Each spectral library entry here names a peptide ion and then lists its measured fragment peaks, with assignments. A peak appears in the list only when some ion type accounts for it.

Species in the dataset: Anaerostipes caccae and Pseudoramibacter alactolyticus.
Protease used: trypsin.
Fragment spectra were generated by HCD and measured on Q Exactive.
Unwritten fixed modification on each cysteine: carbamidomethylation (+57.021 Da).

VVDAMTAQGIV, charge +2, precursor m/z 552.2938
84.0449 5 Imm-Q-NH3
86.0969 100 Imm-L/I
101.0713 7 Imm-Q
104.0534 3 Imm-M
118.0865 17 y1
143.1178 14 int(GI-CO)
171.1130 7 int(GI)
171.1491 24 a2
186.0878 2 int(QG)
199.1442 12 b2
200.1032 4 int(AQ)
231.1700 3 y2
257.1258 3 int(AQG)
270.1798 3 y3-H2O
286.1416 3 int(VDA)
299.1710 3 int(QGI)
301.1500 3 int(TAQ)
304.1308 2 int(AMT)
314.1706 7 b3
318.1111 3 int(DAM)
357.2111 2 a4
358.1723 4 int(TAQG)
385.2065 6 b4
419.1592 2 int(DAMT)
599.2892 6 b6-H2O
617.2898 3 b6
688.3333 4 b7
873.4103 6 b9
Conf.: very high, 99%